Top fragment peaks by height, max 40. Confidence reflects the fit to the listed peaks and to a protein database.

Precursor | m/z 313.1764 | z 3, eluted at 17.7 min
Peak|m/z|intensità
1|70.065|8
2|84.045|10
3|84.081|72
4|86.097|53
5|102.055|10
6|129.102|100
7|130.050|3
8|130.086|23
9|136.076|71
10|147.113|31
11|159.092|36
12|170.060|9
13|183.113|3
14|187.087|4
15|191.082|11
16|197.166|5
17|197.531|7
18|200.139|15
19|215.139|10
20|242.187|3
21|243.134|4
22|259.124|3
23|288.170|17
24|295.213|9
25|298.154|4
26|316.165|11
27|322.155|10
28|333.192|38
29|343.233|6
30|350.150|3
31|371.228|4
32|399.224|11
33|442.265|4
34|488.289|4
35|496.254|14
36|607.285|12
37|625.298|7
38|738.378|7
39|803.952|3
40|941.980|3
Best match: AKLEYWK
Match probability: 99%
Molecular formula: C46H68N10O11
Bonds covered: 5 of 6
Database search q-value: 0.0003
Peak assignments: 147.113 y1 | 333.192 y2 | 496.254 y3 | 625.298 y4 | 738.378 y5 | 200.139 b2 | 442.265 b4 | 129.102 y1-H2O | 130.086 y1-NH3 | 316.165 y2-NH3 | 607.285 y4-H2O | 183.113 b2-NH3 | 295.213 b3-H2O | 215.139 internal LE-CO | 242.187 internal KL | 243.134 internal LE | 322.155 internal YW-CO | 350.150 internal YW | 371.228 internal KLE | 84.045 imm. E-H2O | 84.081 imm. K-NH3 | 86.097 imm. L/I | 102.055 imm. E | 136.076 imm. Y | 159.092 imm. W

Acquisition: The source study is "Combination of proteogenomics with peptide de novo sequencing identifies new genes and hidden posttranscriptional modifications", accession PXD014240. Sample: Sordaria macrospora. Experimental condition: strain: R19027 (wild type); genotype: wild type; genome: PRJNA391581; material: mycelium; time: 7 days; medium: BMM liquid medium; method: trypsin digestion, pH 8. Proteolysis was carried out with trypsin.